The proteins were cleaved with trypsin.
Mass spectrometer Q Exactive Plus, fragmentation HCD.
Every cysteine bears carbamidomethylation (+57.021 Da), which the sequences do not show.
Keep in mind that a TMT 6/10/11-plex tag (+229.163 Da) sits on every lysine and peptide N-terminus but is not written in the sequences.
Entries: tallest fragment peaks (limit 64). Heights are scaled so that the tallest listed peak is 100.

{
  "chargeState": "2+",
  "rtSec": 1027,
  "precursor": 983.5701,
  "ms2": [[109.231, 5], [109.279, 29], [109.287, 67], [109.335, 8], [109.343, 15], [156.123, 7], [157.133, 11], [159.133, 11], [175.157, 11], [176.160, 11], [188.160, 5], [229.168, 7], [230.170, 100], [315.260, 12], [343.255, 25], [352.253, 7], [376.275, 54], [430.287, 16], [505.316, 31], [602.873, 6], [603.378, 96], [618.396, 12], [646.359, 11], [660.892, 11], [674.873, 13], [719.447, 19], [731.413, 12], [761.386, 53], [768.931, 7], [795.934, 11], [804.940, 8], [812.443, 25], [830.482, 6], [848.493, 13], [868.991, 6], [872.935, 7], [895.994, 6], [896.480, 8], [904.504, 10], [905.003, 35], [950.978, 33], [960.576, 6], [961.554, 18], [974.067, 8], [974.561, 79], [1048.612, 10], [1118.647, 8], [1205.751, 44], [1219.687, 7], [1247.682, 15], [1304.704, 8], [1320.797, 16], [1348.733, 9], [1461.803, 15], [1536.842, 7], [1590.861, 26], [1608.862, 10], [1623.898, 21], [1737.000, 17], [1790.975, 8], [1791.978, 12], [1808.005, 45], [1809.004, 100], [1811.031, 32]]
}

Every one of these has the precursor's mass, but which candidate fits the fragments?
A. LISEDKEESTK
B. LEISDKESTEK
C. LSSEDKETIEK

LSSEDKETIEK, labeled C. b and y ion matches: 6 for A, 9 for B and 24 for C.

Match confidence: near certain, 99%
Annotation: 230.170 (whole tag), 315.260 (a1), 343.255 (b1), 376.275 (y1), 430.287 (b2), 505.316 (y2), 603.378 (y6^2), 618.396 (y3), 646.359 (b4), 660.892 (y7^2), 674.873 (b8^2), 719.447 (y4), 731.413 (b9^2), 761.386 (b5), 768.931 (y9^2), 795.934 (b10^2), 812.443 (y10^2), 830.482 (y5-H2O), 848.493 (y5), 974.561 (precursor-H2O^2), 1118.647 (b6), 1205.751 (y6), 1219.687 (a7), 1247.682 (b7), 1348.733 (b8), 1461.803 (b9), 1536.842 (y9), 1590.861 (b10), 1623.898 (y10)